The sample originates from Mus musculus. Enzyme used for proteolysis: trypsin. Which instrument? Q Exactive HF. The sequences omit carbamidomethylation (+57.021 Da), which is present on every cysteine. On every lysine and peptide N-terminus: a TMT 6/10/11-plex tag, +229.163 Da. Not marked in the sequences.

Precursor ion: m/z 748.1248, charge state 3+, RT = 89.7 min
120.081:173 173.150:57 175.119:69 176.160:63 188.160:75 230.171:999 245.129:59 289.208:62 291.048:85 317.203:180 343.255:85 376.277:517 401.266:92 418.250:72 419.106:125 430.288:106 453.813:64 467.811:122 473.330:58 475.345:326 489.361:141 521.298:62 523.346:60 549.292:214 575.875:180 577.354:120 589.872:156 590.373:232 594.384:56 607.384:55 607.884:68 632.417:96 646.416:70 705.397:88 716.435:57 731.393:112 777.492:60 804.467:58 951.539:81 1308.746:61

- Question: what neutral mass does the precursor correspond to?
  It is 2241.353 Da, since (m/z − 1.00728) × 3 gives that value.

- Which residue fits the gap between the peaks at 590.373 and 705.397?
  A gap of 115.024 fits aspartate (D), residue mass 115.027.

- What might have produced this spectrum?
  SIFKPFIFVDDVK
Estimated probability: 0.99

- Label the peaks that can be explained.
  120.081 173 Imm-F
173.150 57 ?
175.119 69 ?
176.160 63 ?
188.160 75 ?
230.171 999 intact tag
245.129 59 PF internal
289.208 62 a(1)+
291.048 85 ?
317.203 180 b(1)+
343.255 85 ?
376.277 517 y(1)+
401.266 92 ?
418.250 72 ?
419.106 125 ?
430.288 106 b(2)+
453.813 64 ?
467.811 122 b(4)++
473.330 58 ?
475.345 326 y(2)+
489.361 141 ?
521.298 62 ?
523.346 60 ?
549.292 214 ?
575.875 180 ?
577.354 120 b(3)+
589.872 156 b(6)++
590.373 232 y(3)+
594.384 56 ?
607.384 55 ?
607.884 68 ?
632.417 96 ?
646.416 70 b(7)++
705.397 88 y(4)+
716.435 57 ?
731.393 112 ?
777.492 60 ?
804.467 58 y(5)+
951.539 81 y(6)+
1308.746 61 y(9)+

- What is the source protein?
  Secernin-1 (Scrn1, Q9CZC8), residues 303 to 315.